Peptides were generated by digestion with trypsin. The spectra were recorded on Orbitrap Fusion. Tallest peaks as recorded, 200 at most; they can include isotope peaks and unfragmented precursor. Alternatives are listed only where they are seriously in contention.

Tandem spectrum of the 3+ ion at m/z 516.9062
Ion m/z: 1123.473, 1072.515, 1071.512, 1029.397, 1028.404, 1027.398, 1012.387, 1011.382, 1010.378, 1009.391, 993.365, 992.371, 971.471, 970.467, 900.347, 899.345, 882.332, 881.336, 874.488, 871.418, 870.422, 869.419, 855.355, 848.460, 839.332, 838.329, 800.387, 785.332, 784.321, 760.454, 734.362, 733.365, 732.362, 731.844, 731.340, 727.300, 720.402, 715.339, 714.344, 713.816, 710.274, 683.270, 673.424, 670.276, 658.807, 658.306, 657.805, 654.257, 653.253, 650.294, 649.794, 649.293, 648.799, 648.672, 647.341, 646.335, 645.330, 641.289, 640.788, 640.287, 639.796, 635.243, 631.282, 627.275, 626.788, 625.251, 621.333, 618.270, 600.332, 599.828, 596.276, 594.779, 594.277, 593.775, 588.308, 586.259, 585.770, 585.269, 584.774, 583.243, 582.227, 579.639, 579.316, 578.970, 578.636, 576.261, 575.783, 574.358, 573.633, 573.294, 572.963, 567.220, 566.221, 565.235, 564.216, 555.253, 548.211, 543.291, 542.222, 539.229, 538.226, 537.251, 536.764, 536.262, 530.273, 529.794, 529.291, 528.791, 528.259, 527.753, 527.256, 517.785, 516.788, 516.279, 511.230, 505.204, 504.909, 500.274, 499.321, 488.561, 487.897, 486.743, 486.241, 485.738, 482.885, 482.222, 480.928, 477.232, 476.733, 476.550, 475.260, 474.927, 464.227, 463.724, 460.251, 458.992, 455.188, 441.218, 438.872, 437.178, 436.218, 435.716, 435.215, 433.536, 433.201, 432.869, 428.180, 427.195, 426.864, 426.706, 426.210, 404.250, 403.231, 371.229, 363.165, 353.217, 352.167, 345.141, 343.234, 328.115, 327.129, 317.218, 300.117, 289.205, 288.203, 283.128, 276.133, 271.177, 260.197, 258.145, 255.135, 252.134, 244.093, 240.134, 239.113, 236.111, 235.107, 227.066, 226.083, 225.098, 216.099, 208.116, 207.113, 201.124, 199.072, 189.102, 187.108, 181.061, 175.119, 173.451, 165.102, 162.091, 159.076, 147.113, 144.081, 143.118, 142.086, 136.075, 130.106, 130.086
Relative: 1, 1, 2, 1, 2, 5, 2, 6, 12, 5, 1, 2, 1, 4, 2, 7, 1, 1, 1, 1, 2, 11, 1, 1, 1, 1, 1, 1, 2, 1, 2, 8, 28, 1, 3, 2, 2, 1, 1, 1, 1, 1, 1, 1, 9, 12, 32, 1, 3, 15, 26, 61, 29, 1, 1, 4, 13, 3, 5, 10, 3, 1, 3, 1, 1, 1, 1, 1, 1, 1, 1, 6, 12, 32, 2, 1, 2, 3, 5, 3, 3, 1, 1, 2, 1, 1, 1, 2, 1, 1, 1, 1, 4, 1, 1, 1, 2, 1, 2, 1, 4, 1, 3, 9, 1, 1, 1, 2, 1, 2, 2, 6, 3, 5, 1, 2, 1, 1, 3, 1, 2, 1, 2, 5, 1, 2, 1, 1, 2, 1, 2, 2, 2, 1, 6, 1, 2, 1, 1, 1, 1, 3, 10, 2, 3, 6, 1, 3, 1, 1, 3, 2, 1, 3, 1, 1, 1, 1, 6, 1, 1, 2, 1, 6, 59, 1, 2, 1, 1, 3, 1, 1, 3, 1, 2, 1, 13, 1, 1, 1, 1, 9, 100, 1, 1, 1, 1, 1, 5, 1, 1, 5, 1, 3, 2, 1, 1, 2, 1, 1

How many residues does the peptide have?
14 residues long.

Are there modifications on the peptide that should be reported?
Negative.

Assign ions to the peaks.
175.119 y1, 207.113 a2, 208.116 a2 isotope, 216.099 int(QD-CO), 225.098 int(HS), 235.107 b2, 236.111 b2 isotope, 239.113 int(TH), 244.093 int(QD), 271.177 y2-NH3, 276.133 int(FQ), 288.203 y2, 289.205 y2 isotope, 327.129 int(QDT-H2O), 345.141 int(QDT), 363.165 b3, 403.231 y3, 426.210 y8-H2O++, 426.706 y8-NH3++, 427.195 int(TTHS), 435.215 y8++, 435.716 y8++ isotope, 436.218 y8++ 2nd isotope, 438.872 y12+++, 455.188 int(DTTH), 460.251 y4, 476.733 y9-H2O++, 477.232 y9-H2O++ isotope, 485.738 y9++, 486.241 y9++ isotope, 486.743 y9++ 2nd isotope, 487.897 y13+++, 511.230 p-NH3+++, 527.256 y10-H2O++, 527.753 y10-H2O++ isotope, 528.259 y10-H2O++ 2nd isotope, 536.262 y10++, 536.764 y10++ isotope, 565.235 b11-NH3++, 584.774 y11-H2O++, 588.308 y5, 593.775 y11++, 594.277 y11++ isotope, 594.779 y11++ 2nd isotope, 645.330 y6, 646.335 y6 isotope, 647.341 y6 2nd isotope, 648.799 y12-H2O++, 649.293 y12-NH3++, 649.794 y12-NH3++ isotope, 650.294 y12-NH3++ 2nd isotope, 657.805 y12++, 658.306 y12++ isotope, 658.807 y12++ 2nd isotope, 731.340 y13++, 731.844 y13++ isotope, 732.362 y7, 733.365 y7 isotope, 734.362 y7 2nd isotope, 869.419 y8, 870.422 y8 isotope, 871.418 y8 2nd isotope, 970.467 y9, 971.471 y9 isotope, 1071.512 y10, 1072.515 y10 isotope

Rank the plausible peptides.
1) SFQDTTHSGQGDLR - 0.99